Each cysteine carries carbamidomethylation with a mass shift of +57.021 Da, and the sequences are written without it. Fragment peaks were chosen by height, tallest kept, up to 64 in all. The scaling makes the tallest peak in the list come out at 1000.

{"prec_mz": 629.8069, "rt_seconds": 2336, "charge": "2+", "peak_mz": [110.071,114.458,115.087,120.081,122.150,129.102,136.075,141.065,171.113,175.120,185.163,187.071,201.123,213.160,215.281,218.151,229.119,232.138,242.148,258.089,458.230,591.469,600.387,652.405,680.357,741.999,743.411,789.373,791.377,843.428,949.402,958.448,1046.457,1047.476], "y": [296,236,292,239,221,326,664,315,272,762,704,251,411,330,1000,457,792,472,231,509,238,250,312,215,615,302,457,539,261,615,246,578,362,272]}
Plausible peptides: {"VIPCLDVDDGR": 0.90}
Mods: only the fixed ones
Theoretical neutral mass: 1257.6023 Da
Precursor mass error: -2.5 ppm
Share of listed intensity explained: 24%
Cleavages seen: 5 of 10
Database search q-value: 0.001
Source protein: Imidazole glycerol phosphate synthase subunit HisF (hisF, P9WMM3)
Position in protein: 17-27
Taxon: Mycobacterium tuberculosis
Observed mass: 1257.599 Da
Order not fixed by the main ion series: V1-I2, L5-D9
Peak annotations: [(175.120, "y1"), (185.163, "a2"), (213.160, "b2"), (232.138, "y2"), (789.373, "y7"), (949.402, "y8"), (1046.457, "y9")]

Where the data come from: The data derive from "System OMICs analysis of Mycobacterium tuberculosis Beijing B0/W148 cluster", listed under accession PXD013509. Sampled organism(s): Mycobacterium tuberculosis. Recorded for this sample: material: cells; medium: Middlebrook 7H9 with OADC; extract: whole-cell lysate, in-gel trypsin digest. The protease used was trypsin. The mass spectrometer was Q Exactive.